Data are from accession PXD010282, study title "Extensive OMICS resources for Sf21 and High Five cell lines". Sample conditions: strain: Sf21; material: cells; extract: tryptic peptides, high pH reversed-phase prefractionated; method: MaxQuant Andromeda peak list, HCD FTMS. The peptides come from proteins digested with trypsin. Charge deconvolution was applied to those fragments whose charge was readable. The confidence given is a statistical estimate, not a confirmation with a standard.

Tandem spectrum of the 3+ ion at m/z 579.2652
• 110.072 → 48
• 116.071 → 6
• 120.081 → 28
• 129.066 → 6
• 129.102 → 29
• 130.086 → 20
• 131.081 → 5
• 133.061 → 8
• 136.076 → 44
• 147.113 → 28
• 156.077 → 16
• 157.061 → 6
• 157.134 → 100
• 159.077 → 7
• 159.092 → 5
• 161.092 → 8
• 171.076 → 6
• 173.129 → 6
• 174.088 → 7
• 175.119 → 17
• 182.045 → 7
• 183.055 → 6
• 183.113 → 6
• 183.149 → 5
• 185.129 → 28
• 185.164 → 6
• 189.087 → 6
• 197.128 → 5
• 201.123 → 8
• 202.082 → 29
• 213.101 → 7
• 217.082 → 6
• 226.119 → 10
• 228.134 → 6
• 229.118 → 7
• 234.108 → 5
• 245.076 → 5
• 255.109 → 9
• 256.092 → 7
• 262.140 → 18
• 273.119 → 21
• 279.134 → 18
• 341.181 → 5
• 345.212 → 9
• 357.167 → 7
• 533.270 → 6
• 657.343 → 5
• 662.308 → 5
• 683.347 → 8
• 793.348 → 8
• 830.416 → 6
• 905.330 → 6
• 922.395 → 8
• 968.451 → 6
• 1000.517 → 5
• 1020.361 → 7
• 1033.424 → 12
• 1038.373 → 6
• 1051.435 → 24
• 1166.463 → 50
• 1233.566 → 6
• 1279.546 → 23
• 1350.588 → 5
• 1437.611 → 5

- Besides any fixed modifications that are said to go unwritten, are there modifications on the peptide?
  Nope.

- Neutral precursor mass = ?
  The calculation (m/z − 1.00728) × 3 returns 1734.774 Da.

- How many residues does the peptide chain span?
  A total of 15 residues.

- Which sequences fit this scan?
  ALNSAIDEEMERDDK
Confidence in the match: 0.99
Lower-ranked matches: none

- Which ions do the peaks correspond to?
  y1 147.113; y2 262.140; y3^2 189.087; y4 533.270; y5 662.308; y6 793.348; y7 922.395; y8 1051.435; y9 1166.463; y10 1279.546; y11 1350.588; y12 1437.611; b2 185.129; y1-H2O 129.102; y1-NH3 130.086; y8-H2O 1033.424; a2 157.134; internal SA-CO 131.081; internal SA 159.077; internal NS-CO 174.088; internal ID-CO 201.123; internal NS 202.082; internal DE-CO 217.082; internal LN 228.134; internal ID 229.118; internal DE 245.076; internal NSA-H2O 255.109; internal NSA 273.119

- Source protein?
  Pyruvate dehydrogenase E1 component subunit beta (SFRICE_029404, A0A2H1V0P1, Spodoptera frugiperda), residues 38 to 52 (other genes whose proteins hold it: 1).

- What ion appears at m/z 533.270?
  The peak at m/z 533.270 is y4: the last 4 residues (RDDK), charge 1+.